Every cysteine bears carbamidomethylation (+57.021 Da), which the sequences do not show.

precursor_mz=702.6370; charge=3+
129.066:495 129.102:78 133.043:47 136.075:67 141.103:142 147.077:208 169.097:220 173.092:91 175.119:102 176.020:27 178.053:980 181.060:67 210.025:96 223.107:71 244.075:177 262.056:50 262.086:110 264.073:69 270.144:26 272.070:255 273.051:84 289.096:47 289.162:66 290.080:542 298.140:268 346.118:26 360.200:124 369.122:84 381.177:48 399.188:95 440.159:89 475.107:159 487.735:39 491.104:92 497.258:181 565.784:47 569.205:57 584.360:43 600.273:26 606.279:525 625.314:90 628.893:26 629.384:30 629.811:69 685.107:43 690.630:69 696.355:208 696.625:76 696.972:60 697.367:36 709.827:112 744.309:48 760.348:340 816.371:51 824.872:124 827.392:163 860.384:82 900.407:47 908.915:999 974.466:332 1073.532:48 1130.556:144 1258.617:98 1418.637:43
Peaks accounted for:
- 175.119: y1 +R
- 289.162: y2 +N
- 360.200: y3 +A
- 497.258: y4 +H
- 625.314: y5 +Q
- 696.355: y6 +A
- 827.392: y7 +M
- 974.466: y8 +F
- 487.735: y8²⁺
- 1073.532: y9 +V
- 1130.556: y10 +G
- 565.784: y10²⁺
- 1258.617: y12 +GA
- 629.811: y12²⁺
- 1418.637: y13 +C
- 709.827: y13²⁺
- 760.348: y14²⁺ +T
- 824.872: y15²⁺ +E
- 860.384: y16²⁺ +A
- 908.915: y17²⁺ +P
- 606.279: y17³⁺
- 290.080: b2 +EC
- 900.407: y17-NH3²⁺
- 272.070: b2-H2O
- 369.122: b3-H2O
- 440.159: b4-H2O
- 569.205: b5-H2O
- 262.086: a2
- 696.625: precursor-H2O³⁺
- 696.972: precursor-NH3³⁺
- 129.066: internal GA
- 141.103: internal PA-CO
- 169.097: internal PA
- 289.096: internal CGA
- 298.140: internal PAE
- 346.118: internal CGAG
- 399.188: internal PAET
- 133.043: imm(C(cam))
Proposed peptide: ECPAETCGAGVFMAQHANR, 99%
Modifications: only the fixed ones
Explained intensity: 70%
Cleavages seen: 16 of 18
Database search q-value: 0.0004
From protein: Ubiquitin-ribosomal protein eS31 fusion protein (ubqC, P14797)
Measured neutral mass: 2104.889 Da
Stretches of unproven order: E1-C2, G8-A9

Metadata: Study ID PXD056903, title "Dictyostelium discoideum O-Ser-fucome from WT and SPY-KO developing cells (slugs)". Species of origin: Dictyostelium discoideum. Sample conditions: strain: AX3; genotype: wild type; treatment: immunoprecipitation with anti-O-Ser-fucose antibody; extract: anti-FOS immunoprecipitate. For digestion, trypsin was used. MS/MS on Q Exactive Plus, fragmentation by HCD.